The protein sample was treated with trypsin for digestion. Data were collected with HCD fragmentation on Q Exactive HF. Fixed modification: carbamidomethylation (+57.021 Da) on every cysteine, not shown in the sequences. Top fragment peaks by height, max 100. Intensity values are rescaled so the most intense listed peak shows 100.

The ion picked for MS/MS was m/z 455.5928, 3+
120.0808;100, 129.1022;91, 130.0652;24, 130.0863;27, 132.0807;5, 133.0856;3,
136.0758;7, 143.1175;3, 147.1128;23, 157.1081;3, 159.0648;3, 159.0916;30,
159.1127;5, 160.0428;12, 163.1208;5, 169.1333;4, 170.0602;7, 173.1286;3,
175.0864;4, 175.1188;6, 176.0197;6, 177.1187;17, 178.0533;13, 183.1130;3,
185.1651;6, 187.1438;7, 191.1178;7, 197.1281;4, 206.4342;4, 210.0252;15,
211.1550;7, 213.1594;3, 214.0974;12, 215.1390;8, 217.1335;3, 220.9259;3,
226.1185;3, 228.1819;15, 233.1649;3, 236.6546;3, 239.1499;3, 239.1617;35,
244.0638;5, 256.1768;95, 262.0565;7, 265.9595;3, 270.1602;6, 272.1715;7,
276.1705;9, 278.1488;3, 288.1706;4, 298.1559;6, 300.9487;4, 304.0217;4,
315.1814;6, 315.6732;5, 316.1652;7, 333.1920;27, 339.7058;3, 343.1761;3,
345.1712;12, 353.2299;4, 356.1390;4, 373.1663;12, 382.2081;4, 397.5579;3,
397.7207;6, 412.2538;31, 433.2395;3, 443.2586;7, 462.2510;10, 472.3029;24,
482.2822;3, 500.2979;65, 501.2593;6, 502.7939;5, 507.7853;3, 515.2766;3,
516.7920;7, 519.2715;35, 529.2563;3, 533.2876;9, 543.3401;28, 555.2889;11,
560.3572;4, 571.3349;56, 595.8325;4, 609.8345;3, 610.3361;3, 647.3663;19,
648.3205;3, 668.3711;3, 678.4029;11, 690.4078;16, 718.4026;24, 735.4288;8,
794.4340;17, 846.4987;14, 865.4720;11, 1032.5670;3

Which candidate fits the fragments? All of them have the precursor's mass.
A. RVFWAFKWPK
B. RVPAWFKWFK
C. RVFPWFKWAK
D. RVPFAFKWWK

Candidate D. Series b and y, matched ions: 3 for A, 7 for B, 6 for C and 17 for D.

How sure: 99%
Labelled peaks:
120.0808	b_2-NH3^2
129.1022	y_1-H2O
130.0863	y_1-NH3
147.1128	y_1
159.0916	immonium W
169.1333	VP-CO internal
177.1187	b_3^2
197.1281	VP internal
228.1819	a_2
239.1499	b_2-NH3
256.1768	b_2
276.1705	FK internal
315.1814	y_2-H2O
315.6732	y_4-NH3^2
316.1652	y_2-NH3
333.1920	y_2
345.1712	WW-CO internal
353.2299	b_3
373.1663	WW internal
397.7207	y_5^2
433.2395	y_6^2
462.2510	FKW internal
472.3029	a_4
482.2822	b_4-H2O
500.2979	b_4
501.2593	y_3-H2O
507.7853	b_8-H2O^2
516.7920	b_8^2
519.2715	y_3
533.2876	AFKW internal
543.3401	a_5
571.3349	b_5
609.8345	b_9^2
610.3361	b_9^2 M+1
647.3663	y_4
690.4078	a_6
718.4026	b_6
794.4340	y_5
846.4987	b_7
865.4720	y_6